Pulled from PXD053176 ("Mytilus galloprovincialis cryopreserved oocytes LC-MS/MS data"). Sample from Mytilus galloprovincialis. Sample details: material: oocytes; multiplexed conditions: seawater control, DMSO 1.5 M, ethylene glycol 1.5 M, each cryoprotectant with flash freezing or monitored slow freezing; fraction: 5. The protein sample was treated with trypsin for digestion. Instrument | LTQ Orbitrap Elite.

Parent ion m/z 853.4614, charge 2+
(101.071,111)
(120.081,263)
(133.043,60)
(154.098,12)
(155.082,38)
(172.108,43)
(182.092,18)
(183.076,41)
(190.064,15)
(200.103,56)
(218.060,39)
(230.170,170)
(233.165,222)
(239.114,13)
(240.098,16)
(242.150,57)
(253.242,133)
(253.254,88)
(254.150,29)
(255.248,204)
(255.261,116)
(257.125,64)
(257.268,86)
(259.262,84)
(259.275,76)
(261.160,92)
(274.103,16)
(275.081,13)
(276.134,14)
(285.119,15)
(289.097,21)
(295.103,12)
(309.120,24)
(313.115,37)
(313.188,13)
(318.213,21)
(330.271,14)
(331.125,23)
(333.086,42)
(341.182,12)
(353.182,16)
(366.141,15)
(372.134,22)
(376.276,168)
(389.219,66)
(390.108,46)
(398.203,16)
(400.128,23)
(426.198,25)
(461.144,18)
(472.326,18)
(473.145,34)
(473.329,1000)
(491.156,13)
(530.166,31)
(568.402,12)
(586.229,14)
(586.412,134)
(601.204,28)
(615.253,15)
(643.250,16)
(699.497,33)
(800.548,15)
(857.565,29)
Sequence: FLQAGC(+57.02)GDGTIIPK(+229.16), probability 0.99
Error: +0.6 ppm
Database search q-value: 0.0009
Protein: ZP domain-containing protein (MGAL_10B092355A, A0A8B6GHH0)
Residues: 227-240
Taxon: Mytilus galloprovincialis
Neutral mass: 1704.908 Da
Residues the ladder does not order: F1-L2, A4-D8
What each peak is:
(101.071,111) Imm-Q
(120.081,263) Imm-F
(133.043,60) Imm-C(cam)
(154.098,12) ?
(155.082,38) ?
(172.108,43) int QA-28
(182.092,18) ?
(183.076,41) ?
(190.064,15) int GC(+57.02)-28
(200.103,56) int QA
(218.060,39) int GC(+57.02)
(230.170,170) cleaved tag
(233.165,222) a2
(239.114,13) ?
(240.098,16) ?
(242.150,57) int LQ
(253.242,133) ?
(253.254,88) ?
(254.150,29) ?
(255.248,204) ?
(255.261,116) ?
(257.125,64) int QAG
(257.268,86) ?
(259.262,84) ?
(259.275,76) ?
(261.160,92) b2
(274.103,16) int DGT
(275.081,13) int GC(+57.02)G
(276.134,14) ?
(285.119,15) ?
(289.097,21) int AGC(+57.02)
(295.103,12) ?
(309.120,24) ?
(313.115,37) ?
(313.188,13) int LQA
(318.213,21) ?
(330.271,14) ?
(331.125,23) int GDGT
(333.086,42) int C(+57.02)GD
(341.182,12) ?
(353.182,16) ?
(366.141,15) ?
(372.134,22) ?
(376.276,168) y1
(389.219,66) b3
(390.108,46) int GC(+57.02)GD
(398.203,16) ?
(400.128,23) ?
(426.198,25) ?
(461.144,18) ?
(472.326,18) ?
(473.145,34) ?
(473.329,1000) y2
(491.156,13) ?
(530.166,31) ?
(568.402,12) y3-18
(586.229,14) ?
(586.412,134) y3
(601.204,28) ?
(615.253,15) ?
(643.250,16) ?
(699.497,33) y4
(800.548,15) y5
(857.565,29) y6